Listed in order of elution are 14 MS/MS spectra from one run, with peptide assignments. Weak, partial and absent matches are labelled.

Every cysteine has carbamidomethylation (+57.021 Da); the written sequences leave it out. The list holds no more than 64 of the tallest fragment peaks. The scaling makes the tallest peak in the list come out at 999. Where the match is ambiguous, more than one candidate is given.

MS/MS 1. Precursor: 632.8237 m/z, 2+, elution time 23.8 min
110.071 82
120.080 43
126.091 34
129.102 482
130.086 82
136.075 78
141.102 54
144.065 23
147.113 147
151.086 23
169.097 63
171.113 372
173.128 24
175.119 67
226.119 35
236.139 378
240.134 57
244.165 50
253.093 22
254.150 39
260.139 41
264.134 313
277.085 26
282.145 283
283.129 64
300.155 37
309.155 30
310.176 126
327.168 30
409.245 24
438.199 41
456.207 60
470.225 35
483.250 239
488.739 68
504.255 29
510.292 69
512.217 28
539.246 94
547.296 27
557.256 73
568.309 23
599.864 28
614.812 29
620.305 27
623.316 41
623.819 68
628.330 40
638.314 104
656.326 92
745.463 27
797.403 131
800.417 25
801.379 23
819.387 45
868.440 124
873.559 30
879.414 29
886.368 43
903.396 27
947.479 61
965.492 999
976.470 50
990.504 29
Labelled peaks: y1 at 147.113, y2 at 310.176, y3 at 409.245, y4 at 510.292, y7 at 797.403, y8 at 868.440, y9 at 965.492, y9(2+) at 483.250, y10(2+) at 547.296, b2 at 300.155, y1-18 at 129.102, y1-17 at 130.086, y9-18 at 947.479, b2-18 at 282.145, b2-17 at 283.129, a1 at 144.065, prec-18(2+) at 623.819, PA-28 internal at 141.102, PA internal at 169.097, PAG internal at 226.119, PAGT internal at 327.168, PAGTE internal at 456.207, PAGTET internal at 557.256, imm(Y) at 136.075
Interpretation: (+42.01)-EKPAGTETVYK (probable, 85%)
Matched intensity: 56%

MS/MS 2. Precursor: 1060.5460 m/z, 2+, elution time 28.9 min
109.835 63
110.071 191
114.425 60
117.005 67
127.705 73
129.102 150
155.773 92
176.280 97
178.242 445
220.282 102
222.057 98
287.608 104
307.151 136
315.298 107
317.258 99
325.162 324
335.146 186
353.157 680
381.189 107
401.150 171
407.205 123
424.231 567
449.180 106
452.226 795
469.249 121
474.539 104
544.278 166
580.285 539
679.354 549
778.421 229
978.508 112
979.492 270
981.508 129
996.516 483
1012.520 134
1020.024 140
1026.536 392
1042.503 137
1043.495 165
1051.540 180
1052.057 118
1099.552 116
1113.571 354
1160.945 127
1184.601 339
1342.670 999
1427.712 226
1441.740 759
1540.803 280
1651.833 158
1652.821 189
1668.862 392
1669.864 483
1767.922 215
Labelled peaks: y10 at 1026.536, y11 at 1113.571, y12 at 1184.601, y14 at 1342.670, y15 at 1441.740, y16 at 1540.803, y17 at 1668.862, y18 at 1767.922, y20(2+) at 996.516, b4 at 353.157, b5 at 452.226, b6 at 580.285, b7 at 679.354, b8 at 778.421, y17-17 at 1651.833, b4-18 at 335.146, a4 at 325.162, a5 at 424.231, prec-18(2+) at 1051.540, GSHV internal at 381.189, imm(H) at 110.071, y17+i at 1669.864
Interpretation: AGSHVQVVGTASPE(+14.02)GGAALNQR (unlikely, 35%)

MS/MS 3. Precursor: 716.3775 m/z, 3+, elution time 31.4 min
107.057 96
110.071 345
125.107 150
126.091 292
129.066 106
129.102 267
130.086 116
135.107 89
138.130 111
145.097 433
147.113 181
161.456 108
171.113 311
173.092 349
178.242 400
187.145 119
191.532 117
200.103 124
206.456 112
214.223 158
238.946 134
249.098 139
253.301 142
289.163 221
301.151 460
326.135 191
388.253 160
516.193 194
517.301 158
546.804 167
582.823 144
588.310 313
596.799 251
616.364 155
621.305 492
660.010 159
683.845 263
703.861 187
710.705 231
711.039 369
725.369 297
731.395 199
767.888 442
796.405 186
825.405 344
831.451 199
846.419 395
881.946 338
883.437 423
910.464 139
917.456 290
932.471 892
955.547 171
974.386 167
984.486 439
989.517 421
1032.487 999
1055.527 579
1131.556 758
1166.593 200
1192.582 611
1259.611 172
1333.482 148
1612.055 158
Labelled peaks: y2 at 289.163, y5 at 588.310, y6 at 725.369, y7 at 796.405, y8 at 883.437, y9 at 984.486, y10 at 1055.527, y11 at 1192.582, y11(2+) at 596.799, y13(2+) at 703.861, y15(2+) at 767.888, y16(2+) at 825.405, y17(2+) at 881.946, y18(2+) at 932.471, b1 at 171.113, b9 at 955.547, b10(2+) at 546.804, prec-17(3+) at 710.705, imm(H) at 110.071, prec-17(3+)+i at 711.039
Interpretation: (+42.01)-KLTLDGATIHATSAHGLENR (possible, 55%); K(+42.01)LTLDGATIHATSAHGLENR (unlikely, 10%)
The doubt is over which residue is modified.

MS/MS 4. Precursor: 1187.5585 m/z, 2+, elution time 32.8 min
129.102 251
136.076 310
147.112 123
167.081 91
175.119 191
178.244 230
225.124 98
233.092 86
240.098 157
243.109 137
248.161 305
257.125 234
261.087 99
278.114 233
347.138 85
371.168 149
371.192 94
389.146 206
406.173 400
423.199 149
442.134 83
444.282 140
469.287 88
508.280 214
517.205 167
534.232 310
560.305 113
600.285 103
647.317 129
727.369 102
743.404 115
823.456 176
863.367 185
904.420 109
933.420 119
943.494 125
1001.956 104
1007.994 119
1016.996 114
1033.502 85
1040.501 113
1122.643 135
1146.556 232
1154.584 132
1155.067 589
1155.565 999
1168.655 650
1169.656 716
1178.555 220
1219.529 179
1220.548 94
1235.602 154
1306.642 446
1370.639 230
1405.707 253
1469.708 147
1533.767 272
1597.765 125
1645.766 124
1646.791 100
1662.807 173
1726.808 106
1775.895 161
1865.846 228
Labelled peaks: y1 at 147.112, y2 at 248.161, y4 at 508.280, y11 at 1370.639, y12 at 1469.708, y13 at 1597.765, y14 at 1726.808, b2 at 278.114, b3 at 406.173, b4 at 534.232, b5 at 647.317, b7 at 904.420, b15 at 1865.846, b15(2+) at 933.420, y1-18 at 129.102, y4-64 at 444.282, y10-64 at 1235.602, y11-64 at 1306.642, y12-64 at 1405.707, y13-64 at 1533.767, y14-64 at 1662.807, y15-64 at 1775.895, b2-17 at 261.087, b3-17 at 389.146, b4-17 at 517.205, prec-64(2+) at 1155.067, prec-17(2+) at 1178.555, NQQ internal at 371.168, QLE internal at 371.192, imm(Y) at 136.076, prec-64(2+)+i at 1155.565
Interpretation: YNQQLEQVANNREYDM(+15.99)LTK at M+1 (confident, 99%)
Matched intensity: 58%

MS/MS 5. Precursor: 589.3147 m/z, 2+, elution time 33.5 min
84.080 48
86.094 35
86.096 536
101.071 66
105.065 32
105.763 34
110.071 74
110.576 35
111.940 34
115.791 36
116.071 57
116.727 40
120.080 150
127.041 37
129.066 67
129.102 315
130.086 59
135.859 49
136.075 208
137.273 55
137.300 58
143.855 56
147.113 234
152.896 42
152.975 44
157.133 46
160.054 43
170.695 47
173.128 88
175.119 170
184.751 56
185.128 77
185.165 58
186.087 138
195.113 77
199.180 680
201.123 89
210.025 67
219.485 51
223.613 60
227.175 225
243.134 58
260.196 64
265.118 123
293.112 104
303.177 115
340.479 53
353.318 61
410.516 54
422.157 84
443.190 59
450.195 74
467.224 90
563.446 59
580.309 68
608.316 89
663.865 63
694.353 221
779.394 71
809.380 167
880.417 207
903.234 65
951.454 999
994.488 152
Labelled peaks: none
Interpretation: unknown

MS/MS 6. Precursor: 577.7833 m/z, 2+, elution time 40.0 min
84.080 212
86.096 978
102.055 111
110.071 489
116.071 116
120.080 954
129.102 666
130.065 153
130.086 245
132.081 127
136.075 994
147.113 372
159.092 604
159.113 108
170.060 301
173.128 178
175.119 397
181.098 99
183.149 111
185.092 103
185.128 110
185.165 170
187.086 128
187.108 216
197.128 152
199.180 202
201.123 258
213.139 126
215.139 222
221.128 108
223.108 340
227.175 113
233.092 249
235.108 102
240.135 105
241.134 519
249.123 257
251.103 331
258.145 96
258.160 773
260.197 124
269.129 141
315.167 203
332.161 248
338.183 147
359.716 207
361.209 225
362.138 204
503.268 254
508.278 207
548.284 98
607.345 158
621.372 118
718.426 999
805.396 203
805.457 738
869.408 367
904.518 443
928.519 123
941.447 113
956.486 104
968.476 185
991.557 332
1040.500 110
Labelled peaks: y1 at 147.113, y3 at 361.209, y4 at 508.278, y5 at 607.345, y7 at 869.408, y8 at 968.476, y1-18 at 129.102, y1-17 at 130.086, a2 at 258.160, VDM(+15.99) internal at 362.138, imm(K-17) at 84.080, imm(F) at 120.080, imm(W) at 159.092
Interpretation: WVDM(+15.99)VFAE(+14.02)K (possible, 50%)

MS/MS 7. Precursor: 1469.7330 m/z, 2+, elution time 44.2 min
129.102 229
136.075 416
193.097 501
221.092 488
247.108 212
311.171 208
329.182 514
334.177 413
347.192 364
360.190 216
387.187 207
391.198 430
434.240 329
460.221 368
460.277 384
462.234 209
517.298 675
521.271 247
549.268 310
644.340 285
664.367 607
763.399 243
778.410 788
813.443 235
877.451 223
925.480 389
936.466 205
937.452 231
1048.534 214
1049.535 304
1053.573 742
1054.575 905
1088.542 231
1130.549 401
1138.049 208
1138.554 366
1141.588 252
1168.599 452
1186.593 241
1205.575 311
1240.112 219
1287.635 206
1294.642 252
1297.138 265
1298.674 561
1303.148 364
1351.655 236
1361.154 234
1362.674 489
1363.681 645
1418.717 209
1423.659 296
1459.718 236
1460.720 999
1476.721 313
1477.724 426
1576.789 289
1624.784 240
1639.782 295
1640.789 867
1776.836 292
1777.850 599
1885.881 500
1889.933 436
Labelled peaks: y3 at 347.192, y4 at 460.277, y5 at 517.298, y6 at 664.367, y7 at 778.410, y8 at 925.480, y9 at 1053.573, y10 at 1168.599, y12 at 1362.674, y13 at 1476.721, y14 at 1639.782, y15 at 1776.836, y16 at 1889.933, y20(2+) at 1138.554, b2 at 221.092, b3 at 334.177, b4 at 391.198, b5 at 462.234, b6 at 549.268, b8 at 763.399, b11 at 1048.534, b13 at 1298.674, y1-18 at 129.102, y3-18 at 329.182, y16-18(2+) at 936.466, y21-17(2+) at 1186.593, b7-18 at 644.340, b25-18(2+) at 1351.655, a2 at 193.097, a5 at 434.240, a6 at 521.271, prec-17(2+) at 1460.720, TGLD internal at 387.187, imm(Y) at 136.075, b11+i at 1049.535, y9+i at 1054.575, y12+i at 1363.681, y13+i at 1477.724, y14+i at 1640.789, y15+i at 1777.850
Interpretation: GYLGASLTGLDLHYNGHDKFNFGLEAK at M+1 (possible, 60%); GYLGASLTGLDLHYN(+0.98)GHDKFNFGLEAK (unlikely, 35%)
Either deamidation, or the instrument picked a heavier isotope.

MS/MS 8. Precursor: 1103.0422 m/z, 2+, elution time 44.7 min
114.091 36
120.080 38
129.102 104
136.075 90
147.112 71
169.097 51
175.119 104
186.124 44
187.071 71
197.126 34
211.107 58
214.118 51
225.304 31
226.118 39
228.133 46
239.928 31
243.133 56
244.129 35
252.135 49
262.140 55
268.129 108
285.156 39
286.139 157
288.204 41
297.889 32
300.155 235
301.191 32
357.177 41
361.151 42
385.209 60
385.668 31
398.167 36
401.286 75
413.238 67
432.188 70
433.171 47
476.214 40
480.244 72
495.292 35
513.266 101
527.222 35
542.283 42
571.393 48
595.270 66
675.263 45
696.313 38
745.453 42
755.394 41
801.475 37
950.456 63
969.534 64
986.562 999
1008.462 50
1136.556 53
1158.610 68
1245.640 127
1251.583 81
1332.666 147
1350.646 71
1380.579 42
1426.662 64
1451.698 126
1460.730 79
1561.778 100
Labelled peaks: y1 at 175.119, y2 at 288.204, y3 at 401.286, y5 at 571.393, y7 at 745.453, y10 at 986.562, y12 at 1158.610, y13 at 1245.640, y14 at 1332.666, y15 at 1460.730, y16 at 1561.778, b3 at 286.139, b4 at 385.209, b5 at 513.266, y10-17 at 969.534, b2-18 at 211.107, b3-18 at 268.129, a1 at 114.091, SGV-18 internal at 226.118, VQ internal at 228.133, SGV internal at 244.129, GVQ internal at 285.156, QMT internal at 361.151
Interpretation: (+42.01)-VSGVQMTQSSGDPGSSSGILIR (probable, 85%)
Matched intensity: 52%

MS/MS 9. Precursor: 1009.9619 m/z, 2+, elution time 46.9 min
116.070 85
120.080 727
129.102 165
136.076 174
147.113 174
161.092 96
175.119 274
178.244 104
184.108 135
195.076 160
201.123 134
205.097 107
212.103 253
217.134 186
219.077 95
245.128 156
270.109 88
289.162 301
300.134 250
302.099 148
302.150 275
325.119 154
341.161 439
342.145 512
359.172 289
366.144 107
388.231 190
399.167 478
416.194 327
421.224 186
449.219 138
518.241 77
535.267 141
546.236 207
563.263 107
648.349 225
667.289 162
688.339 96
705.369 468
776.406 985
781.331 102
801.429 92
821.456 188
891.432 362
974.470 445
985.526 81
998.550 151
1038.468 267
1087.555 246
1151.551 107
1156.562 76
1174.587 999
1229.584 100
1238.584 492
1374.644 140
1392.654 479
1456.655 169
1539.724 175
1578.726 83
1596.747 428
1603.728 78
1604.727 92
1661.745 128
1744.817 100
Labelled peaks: y1 at 175.119, y2 at 289.162, y3 at 388.231, y5 at 648.349, y6 at 705.369, y7 at 776.406, y8 at 891.432, y9 at 1038.468, y10 at 1151.551, y11 at 1238.584, y12 at 1456.655, y13 at 1603.728, b2 at 212.103, b3 at 359.172, b4 at 416.194, b5 at 563.263, b6 at 781.331, y6-17 at 688.339, y9-64 at 974.470, y10-64 at 1087.555, y11-64 at 1174.587, y12-64 at 1392.654, y13-64 at 1539.724, y14-64 at 1596.747, b2-17 at 195.076, b3-18 at 341.161, b3-17 at 342.145, b4-17 at 399.167, b5-17 at 546.236, a2 at 184.108, a5 at 535.267, SI internal at 201.123, FG internal at 205.097, PF-28 internal at 217.134, PF internal at 245.128, PFG internal at 302.150, FW(+31.99) internal at 366.144, PFGF internal at 449.219, PFGFW(+31.99) internal at 667.289, imm(F) at 120.080, imm(Y) at 136.076, y13+i at 1604.727
Interpretation: NPFGFW(+31.99)SIM(+15.99)DAGPYVNR (probable, 90%)
Matched intensity: 82%

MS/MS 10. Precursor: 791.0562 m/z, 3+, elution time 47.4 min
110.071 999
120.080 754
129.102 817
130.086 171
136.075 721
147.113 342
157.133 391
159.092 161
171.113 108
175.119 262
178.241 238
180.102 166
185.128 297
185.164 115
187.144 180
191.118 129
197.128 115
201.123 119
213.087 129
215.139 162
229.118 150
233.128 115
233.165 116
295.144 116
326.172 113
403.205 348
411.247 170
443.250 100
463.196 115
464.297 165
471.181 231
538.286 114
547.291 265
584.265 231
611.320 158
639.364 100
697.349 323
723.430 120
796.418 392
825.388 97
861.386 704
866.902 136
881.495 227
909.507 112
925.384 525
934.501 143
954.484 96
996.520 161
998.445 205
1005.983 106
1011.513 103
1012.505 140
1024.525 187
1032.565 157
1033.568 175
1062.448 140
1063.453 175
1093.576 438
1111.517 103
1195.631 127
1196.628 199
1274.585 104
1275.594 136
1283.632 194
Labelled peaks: y1 at 175.119, y4 at 403.205, y8 at 925.384, y8(2+) at 463.196, y9 at 1062.448, b2 at 185.128, b6 at 639.364, b9 at 1032.565, b10 at 1195.631, y8-64 at 861.386, y9-64 at 998.445, y11-64 at 1274.585, a2 at 157.133, imm(H) at 110.071, imm(F) at 120.080, imm(Y) at 136.075, b9+i at 1033.568, y9+i at 1063.453, b10+i at 1196.628, y11-64+i at 1275.594
Interpretation: AILGHFFFVYIHPYM(+15.99)DGNGR at M+1 (probable, 90%)
Matched intensity: 45%

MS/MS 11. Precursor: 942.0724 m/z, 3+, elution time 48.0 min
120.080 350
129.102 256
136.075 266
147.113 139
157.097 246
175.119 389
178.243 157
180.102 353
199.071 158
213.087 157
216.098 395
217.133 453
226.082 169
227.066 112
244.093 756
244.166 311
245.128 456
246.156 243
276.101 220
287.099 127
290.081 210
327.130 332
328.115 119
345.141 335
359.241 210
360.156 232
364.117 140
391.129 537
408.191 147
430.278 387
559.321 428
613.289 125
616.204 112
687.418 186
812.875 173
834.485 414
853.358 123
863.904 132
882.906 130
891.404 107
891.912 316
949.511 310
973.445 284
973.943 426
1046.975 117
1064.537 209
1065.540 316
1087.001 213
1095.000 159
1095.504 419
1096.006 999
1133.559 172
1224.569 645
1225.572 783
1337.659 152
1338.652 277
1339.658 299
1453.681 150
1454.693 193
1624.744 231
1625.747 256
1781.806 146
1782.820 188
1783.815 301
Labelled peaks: none
Interpretation: unassigned

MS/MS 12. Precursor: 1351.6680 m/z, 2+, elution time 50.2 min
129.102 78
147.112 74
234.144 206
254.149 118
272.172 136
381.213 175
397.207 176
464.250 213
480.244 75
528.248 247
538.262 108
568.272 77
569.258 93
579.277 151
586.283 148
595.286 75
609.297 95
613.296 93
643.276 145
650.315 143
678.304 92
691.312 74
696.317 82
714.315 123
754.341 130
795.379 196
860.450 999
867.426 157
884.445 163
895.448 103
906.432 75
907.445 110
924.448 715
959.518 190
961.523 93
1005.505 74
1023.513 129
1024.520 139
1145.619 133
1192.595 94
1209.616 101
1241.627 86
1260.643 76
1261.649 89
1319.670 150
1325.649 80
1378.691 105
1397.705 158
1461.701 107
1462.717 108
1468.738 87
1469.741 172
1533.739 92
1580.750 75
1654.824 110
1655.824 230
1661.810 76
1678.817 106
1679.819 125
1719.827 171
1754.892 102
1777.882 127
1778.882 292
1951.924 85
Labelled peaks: y1 at 147.112, y2 at 234.144, y3 at 381.213, y4 at 528.248, y5 at 643.276, y6 at 714.315, y8 at 924.448, y9 at 1023.513, y11 at 1209.616, y13 at 1461.701, b6 at 586.283, b9 at 884.445, b16 at 1678.817, b17 at 1777.882, y1-18 at 129.102, y4-64 at 464.250, y5-64 at 579.277, y6-64 at 650.315, y8-64 at 860.450, y8-18 at 906.432, y9-64 at 959.518, y9-18 at 1005.505, y11-64 at 1145.619, y11-17 at 1192.595, y12-64 at 1260.643, y13-64 at 1397.705, y14-64 at 1468.738, y15-64 at 1654.824, b3-18 at 254.149, b6-18 at 568.272, b6-17 at 569.258, b8-17 at 754.341, b9-17 at 867.426, PLAD internal at 397.207, PLADM(+15.99)F internal at 691.312, y9+i at 1024.520, y12-64+i at 1261.649, y13+i at 1462.717, y14-64+i at 1469.741, y15-64+i at 1655.824, b16+i at 1679.819, b17+i at 1778.882
Interpretation: GTIENAANLVWAHDSVVPLADM(+15.99)FSK at M+1 (confident, 99%)
Matched intensity: 76%

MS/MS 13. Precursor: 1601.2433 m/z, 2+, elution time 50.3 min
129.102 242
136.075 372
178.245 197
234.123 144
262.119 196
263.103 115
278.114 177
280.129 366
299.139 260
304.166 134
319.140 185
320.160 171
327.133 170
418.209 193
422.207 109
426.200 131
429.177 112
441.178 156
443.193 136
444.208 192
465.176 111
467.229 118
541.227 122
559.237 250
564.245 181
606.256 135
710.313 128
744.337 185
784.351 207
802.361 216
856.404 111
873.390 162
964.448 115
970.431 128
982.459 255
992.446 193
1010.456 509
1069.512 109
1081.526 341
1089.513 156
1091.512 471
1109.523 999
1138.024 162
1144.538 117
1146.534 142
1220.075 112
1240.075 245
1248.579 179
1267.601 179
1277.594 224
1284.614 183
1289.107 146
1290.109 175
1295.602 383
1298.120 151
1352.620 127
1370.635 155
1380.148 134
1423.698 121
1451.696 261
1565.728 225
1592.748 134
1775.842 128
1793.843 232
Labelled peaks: y2 at 280.129, y3 at 443.193, y4 at 606.256, b4 at 444.208, b5 at 559.237, b7 at 802.361, b8 at 873.390, b9 at 1010.456, b10 at 1109.523, b11 at 1295.602, b12 at 1352.620, b13 at 1451.696, b14 at 1565.728, b16 at 1793.843, b20(2+) at 1089.513, b21(2+) at 1146.534, b22(2+) at 1220.075, b23(2+) at 1248.579, b24(2+) at 1298.120, y2-18 at 262.119, y2-17 at 263.103, b4-18 at 426.200, b5-18 at 541.227, b7-18 at 784.351, b9-18 at 992.446, b10-18 at 1091.512, b11-18 at 1277.594, b16-18 at 1775.842, b21-17(2+) at 1138.024, b23-17(2+) at 1240.075, b24-18(2+) at 1289.107, b25-18(2+) at 1370.635, a9 at 982.459, a10 at 1081.526, a11 at 1267.601, a13 at 1423.698, YN internal at 278.114, YY-28 internal at 299.139, FGV internal at 304.166, NFG internal at 319.140, GVY internal at 320.160, YY internal at 327.133, VNFG internal at 418.209, YYN internal at 441.178, FGVY internal at 467.229, imm(Y) at 136.075
Interpretation: EDKADKDAHVWGVNLDGNNVNFGVYYNF at M+1 (confident, 99%)
Matched intensity: 80%

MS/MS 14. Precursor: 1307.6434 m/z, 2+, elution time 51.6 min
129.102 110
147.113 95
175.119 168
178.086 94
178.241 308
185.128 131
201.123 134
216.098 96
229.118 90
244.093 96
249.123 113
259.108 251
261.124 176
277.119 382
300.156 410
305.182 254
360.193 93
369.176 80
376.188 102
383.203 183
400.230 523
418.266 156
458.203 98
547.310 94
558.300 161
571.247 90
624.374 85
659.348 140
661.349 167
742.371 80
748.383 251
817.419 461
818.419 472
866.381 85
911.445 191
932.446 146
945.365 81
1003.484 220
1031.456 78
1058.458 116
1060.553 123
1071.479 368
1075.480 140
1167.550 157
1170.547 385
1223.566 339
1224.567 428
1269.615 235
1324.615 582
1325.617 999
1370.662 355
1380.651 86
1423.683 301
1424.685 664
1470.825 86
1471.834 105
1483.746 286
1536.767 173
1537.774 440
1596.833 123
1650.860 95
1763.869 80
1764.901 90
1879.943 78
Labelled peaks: y1 at 147.113, y3 at 305.182, y4 at 418.266, y5 at 547.310, y6 at 661.349, y7 at 748.383, y8 at 911.445, y9 at 1071.479, y10 at 1170.547, y11 at 1269.615, y12 at 1370.662, y13 at 1483.746, y14 at 1596.833, b2 at 185.128, b3 at 300.156, b7 at 742.371, y1-18 at 129.102, y2-17 at 201.123, SQNQ internal at 458.203
Interpretation: ALDLSQNQM(+15.99)ILTVVCYSNELSAK at M+1 (possible, 40%); ALDLSQNQ(+0.98)M(+15.99)ILTVVCYSNELSAK (unlikely, 35%); ALDLSQN(+0.98)QM(+15.99)ILTVVCYSNELSAK (unlikely, 20%)
Either deamidation, or the instrument picked a heavier isotope.

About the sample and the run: The origin of the sample is Prevotella intermedia ATCC 25611 = DSM 20706. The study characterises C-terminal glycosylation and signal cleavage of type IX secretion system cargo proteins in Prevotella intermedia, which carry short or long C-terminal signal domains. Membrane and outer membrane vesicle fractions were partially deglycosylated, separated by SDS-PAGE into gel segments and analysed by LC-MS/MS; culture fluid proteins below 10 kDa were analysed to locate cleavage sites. Sample conditions: strain: ATCC 25611; medium: brain-heart infusion and tryptic soy broth with hemin, vitamin K and cysteine; time: 24 h growth. Proteins were subjected to digestion with trypsin. Acquired on Orbitrap Fusion Lumos.